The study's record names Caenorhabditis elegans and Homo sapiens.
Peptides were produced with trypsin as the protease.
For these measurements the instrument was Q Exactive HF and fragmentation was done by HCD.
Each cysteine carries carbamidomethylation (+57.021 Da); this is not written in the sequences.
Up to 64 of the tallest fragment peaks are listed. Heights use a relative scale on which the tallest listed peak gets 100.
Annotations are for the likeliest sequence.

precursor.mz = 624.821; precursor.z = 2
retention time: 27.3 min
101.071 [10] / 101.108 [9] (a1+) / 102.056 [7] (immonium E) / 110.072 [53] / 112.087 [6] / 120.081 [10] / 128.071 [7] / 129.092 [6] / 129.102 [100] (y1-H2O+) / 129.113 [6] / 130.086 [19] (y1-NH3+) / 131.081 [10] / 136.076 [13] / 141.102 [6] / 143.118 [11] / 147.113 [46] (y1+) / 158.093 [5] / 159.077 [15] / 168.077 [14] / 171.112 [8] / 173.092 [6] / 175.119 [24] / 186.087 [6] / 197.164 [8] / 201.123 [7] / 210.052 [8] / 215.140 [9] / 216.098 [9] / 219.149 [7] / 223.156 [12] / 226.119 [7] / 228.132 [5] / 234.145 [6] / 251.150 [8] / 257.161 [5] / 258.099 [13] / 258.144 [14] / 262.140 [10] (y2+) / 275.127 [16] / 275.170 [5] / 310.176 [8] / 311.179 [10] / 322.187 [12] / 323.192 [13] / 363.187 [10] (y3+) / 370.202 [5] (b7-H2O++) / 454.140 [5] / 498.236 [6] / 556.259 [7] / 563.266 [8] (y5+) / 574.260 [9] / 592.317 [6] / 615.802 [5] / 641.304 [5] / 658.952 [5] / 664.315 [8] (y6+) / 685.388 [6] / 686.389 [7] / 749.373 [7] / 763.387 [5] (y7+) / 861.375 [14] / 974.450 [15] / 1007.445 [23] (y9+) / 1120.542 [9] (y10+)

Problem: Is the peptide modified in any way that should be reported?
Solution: No, none to report.

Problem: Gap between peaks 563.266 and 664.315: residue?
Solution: The step is 101.049; threonine (T) has residue mass 101.048 and matches it.

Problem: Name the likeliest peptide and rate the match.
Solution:
* KIDEVTAETDK	0.99

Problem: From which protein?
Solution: SAP domain-containing protein (CELE_Y53G8AR.6, Q9N3G0, Caenorhabditis elegans), residues 115 to 125.

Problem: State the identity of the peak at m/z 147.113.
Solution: Peak m/z 147.113 -> y1+: the last residue (K), charge 1+.

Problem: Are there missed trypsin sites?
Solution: Yes, 1; the enzyme did not cut after K1.